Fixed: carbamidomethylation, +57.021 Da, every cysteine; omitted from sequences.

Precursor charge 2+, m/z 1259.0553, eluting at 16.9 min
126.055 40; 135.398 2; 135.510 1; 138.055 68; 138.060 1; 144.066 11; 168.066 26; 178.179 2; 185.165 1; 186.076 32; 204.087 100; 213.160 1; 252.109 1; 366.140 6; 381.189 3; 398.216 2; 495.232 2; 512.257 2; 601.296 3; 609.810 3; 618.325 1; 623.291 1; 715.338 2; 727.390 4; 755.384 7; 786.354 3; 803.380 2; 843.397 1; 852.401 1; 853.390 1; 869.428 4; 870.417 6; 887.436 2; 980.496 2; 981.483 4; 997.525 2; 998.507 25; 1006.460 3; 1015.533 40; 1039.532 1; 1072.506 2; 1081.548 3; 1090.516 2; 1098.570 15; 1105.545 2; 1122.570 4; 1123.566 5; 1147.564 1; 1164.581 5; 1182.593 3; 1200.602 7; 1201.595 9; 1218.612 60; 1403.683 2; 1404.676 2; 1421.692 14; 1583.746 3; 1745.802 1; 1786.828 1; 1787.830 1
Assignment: VIYQNHN(+1501.56)K, 90%
PTMs: an N-glycan of composition HexNAc5Hex3 on N7
Molecular formula: C103H165N19O53
Matched intensity: 72%
Bonds covered: 5 of 7
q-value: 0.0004
Neutral mass: 2516.096 Da
Matched peaks: HexNAc fragment oxonium 138.055, HexNAc fragment oxonium 144.066, HexNAc-2H2O oxonium 168.066, a2 185.165, HexNAc-H2O oxonium 186.076, HexNAc oxonium 204.087, b2 213.160, internal-NH 252.109, HexHexNAc oxonium 366.140, y3-NH3 381.189, y3 398.216, y4-NH3 495.232, y4 512.257, b5-NH3 601.296, Y1++ 609.810, b5 618.325, y5-NH3 623.291, a6 727.390, b6 755.384, y6-NH3 786.354, y6 803.380, b7-NH3 852.401, b7 869.428, Y0 1015.533, Y1 1218.612, Y2 1421.692, Y3 1583.746, Y4 1745.802

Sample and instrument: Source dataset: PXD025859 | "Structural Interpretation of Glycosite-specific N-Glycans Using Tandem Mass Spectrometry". For digestion, trypsin was used. Run on Orbitrap Fusion Lumos, fragmented with HCD.